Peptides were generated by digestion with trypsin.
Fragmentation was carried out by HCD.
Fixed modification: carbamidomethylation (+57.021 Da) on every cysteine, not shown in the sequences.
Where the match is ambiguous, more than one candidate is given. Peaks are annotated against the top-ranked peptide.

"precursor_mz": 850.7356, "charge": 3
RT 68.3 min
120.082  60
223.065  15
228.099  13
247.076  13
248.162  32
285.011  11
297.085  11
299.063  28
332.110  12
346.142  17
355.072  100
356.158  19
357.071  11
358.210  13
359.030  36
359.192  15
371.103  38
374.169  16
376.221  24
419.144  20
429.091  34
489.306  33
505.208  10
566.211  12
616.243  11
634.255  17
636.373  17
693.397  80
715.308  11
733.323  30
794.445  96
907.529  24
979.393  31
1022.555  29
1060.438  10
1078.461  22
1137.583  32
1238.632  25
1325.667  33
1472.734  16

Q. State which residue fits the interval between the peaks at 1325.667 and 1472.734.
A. A gap of 147.067 fits phenylalanine (F), residue mass 147.068.

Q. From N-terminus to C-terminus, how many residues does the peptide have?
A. Residues: 24.

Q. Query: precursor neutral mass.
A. M = (m/z − 1.00728) × 3 = 2549.185 Da.

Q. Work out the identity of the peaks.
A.
ion	m/z
y(2)+	248.162
y(3)+	376.221
y(4)+	489.306
y(5)+	636.373
y(6)+	693.397
y(7)+	794.445
y(8)+	907.529
y(9)+	1022.555
y(10)+	1137.583
y(11)+	1238.632
y(12)+	1325.667
y(13)+	1472.734
b(5)+	374.169
b(6)+	505.208
b(7)+	634.255
b(8)+	733.323
b(10)+	979.393
b(11)+	1078.461
y(3)-H2O+	358.210
y(3)-NH3+	359.192
b(3)-H2O+	228.099
b(5)-H2O+	356.158
b(7)-H2O+	616.243
b(8)-H2O+	715.308
internal MD	247.076
internal TDD	332.110
internal VMD	346.142
internal STDD	419.144
imm(F)	120.082

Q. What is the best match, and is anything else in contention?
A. SSAGAMEVMDVFSTDDLTGFLQTK
How sure: 0.99

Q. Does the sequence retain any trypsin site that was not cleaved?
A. Count: 0.

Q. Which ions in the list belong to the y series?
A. y2, y3, y4, y5, y6, y7, y8, y9, y10, y11, y12 and y13.